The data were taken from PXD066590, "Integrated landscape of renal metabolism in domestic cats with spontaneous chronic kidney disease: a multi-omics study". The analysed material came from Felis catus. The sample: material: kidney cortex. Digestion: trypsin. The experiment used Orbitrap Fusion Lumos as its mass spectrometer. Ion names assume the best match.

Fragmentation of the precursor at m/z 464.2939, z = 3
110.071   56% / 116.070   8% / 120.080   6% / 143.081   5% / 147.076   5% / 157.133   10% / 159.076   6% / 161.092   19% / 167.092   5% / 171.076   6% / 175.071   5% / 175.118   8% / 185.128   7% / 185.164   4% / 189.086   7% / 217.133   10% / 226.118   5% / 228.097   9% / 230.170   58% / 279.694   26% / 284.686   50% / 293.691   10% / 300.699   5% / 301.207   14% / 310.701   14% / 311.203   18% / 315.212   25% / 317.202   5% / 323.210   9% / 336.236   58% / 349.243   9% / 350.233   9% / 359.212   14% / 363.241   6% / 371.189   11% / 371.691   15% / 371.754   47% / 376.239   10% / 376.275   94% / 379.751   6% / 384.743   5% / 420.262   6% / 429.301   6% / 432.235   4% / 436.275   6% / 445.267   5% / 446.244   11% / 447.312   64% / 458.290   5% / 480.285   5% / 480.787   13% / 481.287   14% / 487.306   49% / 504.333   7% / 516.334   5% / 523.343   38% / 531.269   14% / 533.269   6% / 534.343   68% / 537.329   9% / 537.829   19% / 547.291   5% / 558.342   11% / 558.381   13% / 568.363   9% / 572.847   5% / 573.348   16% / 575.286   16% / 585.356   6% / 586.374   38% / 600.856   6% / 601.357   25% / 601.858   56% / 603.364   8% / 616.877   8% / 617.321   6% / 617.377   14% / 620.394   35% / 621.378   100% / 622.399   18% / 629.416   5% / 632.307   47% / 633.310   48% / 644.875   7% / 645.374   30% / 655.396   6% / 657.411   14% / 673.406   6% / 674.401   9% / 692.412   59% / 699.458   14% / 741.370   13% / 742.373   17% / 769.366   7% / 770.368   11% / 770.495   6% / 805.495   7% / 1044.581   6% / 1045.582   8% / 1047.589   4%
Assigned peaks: 621.378 is y4+, 376.275 is y1+, 534.343 is y3+, 447.312 is y2+, 692.412 is y5+, 230.170 is whole tag, 284.686 is b3-H2O++, 487.306 is b2+, 586.374 is b3+, 699.458 is b4+, 558.381 is a3+, 293.691 is b3++, 568.363 is b3-H2O+, 674.401 is y5-H2O+, 350.233 is b4++, 603.364 is y4-H2O+, 805.495 is y6+, 770.495 is b5+, 429.301 is y2-H2O+, 420.262 is b6-H2O++, 458.290 is parent-H2O+++, 516.334 is y3-H2O+
Candidates, best first:
1. EK(+229.16)VLASSAK(+229.16) - 95%
PTMs: a TMT 6/10/11-plex tag on K2 and a TMT 6/10/11-plex tag on K9
Formula: C56[13C]8H113N13[15N]2O18
Cleavages seen: 7 of 8
Protein: Albumin (ALB, P49064)
Taxon: Felis catus
Order not shown by the fragments: E1-K2